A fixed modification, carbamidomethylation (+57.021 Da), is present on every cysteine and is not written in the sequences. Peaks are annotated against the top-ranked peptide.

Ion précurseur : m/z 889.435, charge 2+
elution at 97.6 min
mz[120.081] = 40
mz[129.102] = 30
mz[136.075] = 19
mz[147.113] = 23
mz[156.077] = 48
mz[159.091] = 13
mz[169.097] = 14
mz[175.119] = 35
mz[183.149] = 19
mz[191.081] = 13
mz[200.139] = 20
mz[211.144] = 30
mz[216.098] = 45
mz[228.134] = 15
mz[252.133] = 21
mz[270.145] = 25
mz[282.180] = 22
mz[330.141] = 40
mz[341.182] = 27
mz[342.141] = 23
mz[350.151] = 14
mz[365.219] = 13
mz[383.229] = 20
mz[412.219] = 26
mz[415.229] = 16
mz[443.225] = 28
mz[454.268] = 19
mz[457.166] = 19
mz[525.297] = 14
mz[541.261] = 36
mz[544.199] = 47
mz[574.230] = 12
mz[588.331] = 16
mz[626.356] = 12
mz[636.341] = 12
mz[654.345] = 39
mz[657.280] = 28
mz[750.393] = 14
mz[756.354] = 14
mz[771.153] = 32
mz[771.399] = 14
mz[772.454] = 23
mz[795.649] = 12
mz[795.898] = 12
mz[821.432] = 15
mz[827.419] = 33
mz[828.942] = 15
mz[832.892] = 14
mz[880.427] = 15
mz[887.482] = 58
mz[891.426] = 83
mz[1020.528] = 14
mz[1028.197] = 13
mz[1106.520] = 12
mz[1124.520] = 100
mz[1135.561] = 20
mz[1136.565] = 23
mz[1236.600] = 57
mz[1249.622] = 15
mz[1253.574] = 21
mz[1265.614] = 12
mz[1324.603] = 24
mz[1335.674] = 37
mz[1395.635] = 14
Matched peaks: 120.081 (imm. F), 129.102 (y1-H2O), 211.144 (b2), 147.113 (y1), 383.229 (b4), 183.149 (a2), 880.427 (precursor-H2O²⁺), 1395.635 (y11), 832.892 (y14²⁺), 365.219 (b4-H2O)
Best match: LPTAEVM[Oxidation]FCTLNTHK, 90%
Modified residues: oxidation on M7
Calculated monoisotopic mass: 1776.8539 Da
Cleavages seen: 4 of 14
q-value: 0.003
From protein: PDZ domain-containing protein GIPC1 (GIPC1, O14908)
Protein positions: 92-106
Species: Homo sapiens
Precursor neutral mass: 1776.855 Da
Residues whose order the peaks leave open: T3-A4, E5-H14

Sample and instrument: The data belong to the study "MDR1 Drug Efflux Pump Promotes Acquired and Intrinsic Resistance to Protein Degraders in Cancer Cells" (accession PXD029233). The sample analysed here came from Homo sapiens. Sample conditions: strain: SUM159; material: cancer cells; resistance: MZ1-resistant; extract: total proteome. enzyme=trypsin. Peptides were fragmented with HCD.